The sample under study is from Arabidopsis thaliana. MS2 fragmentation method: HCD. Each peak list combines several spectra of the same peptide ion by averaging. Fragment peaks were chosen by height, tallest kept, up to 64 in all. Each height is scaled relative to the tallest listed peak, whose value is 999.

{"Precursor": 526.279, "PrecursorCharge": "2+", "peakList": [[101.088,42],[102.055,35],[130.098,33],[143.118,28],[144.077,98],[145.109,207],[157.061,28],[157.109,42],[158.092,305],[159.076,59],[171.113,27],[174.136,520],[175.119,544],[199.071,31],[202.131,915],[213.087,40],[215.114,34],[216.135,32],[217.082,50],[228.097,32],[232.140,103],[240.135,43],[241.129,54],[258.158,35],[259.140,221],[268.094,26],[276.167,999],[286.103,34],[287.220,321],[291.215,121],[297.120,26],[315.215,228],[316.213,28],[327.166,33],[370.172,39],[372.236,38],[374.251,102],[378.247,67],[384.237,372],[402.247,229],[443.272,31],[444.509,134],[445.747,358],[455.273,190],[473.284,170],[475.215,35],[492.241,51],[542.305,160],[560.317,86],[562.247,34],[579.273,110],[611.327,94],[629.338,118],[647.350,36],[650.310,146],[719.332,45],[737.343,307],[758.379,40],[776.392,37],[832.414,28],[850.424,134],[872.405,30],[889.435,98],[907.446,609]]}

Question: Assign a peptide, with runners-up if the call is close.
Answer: [iTRAQ4plex]-GLSASSETR (0.99)

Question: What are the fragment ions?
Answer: y1 +R = 175.12 | y2 +T = 276.17 | y4 +SE = 492.24 | y5 +S = 579.27 | y6 +A = 650.31 | y7 +S = 737.34 | y8 +L = 850.42 | b1 +[iTRAQ4plex]-G = 202.13 | b2 +L = 315.22 | b3 +S = 402.25 | b4 +A = 473.28 | b5 +S = 560.32 | b6 +S = 647.35 | b7 +E = 776.39 | y1-H2O = 157.11 | y1-NH3 = 158.09 | y2-H2O = 258.16 | y2-NH3 = 259.14 | y4-NH3 = 475.22 | y5-NH3 = 562.25 | y7-H2O = 719.33 | y8-H2O = 832.41 | b3-H2O = 384.24 | b4-H2O = 455.27 | b5-H2O = 542.31 | b6-H2O = 629.34 | b7-H2O = 758.38 | a1 = 174.14 | a2 = 287.22 | a3 = 374.25 | internal SA = 159.08 | internal SE-H2O = 199.07 | internal SE = 217.08 | Imm-E = 102.06 | cleaved tag = 145.11 | b2 13C = 316.21

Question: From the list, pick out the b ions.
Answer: b1, b2, b3, b4, b5, b6 and b7.

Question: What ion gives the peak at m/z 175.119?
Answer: What appears at m/z 175.119 is y1, namely the last residue (R), charge 1+.

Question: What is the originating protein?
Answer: Probable plastid-lipid-associated protein 2, chloroplastic (PAP2, O49629), residues 100 to 108.

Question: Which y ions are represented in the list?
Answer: y1, y2, y4, y5, y6, y7 and y8.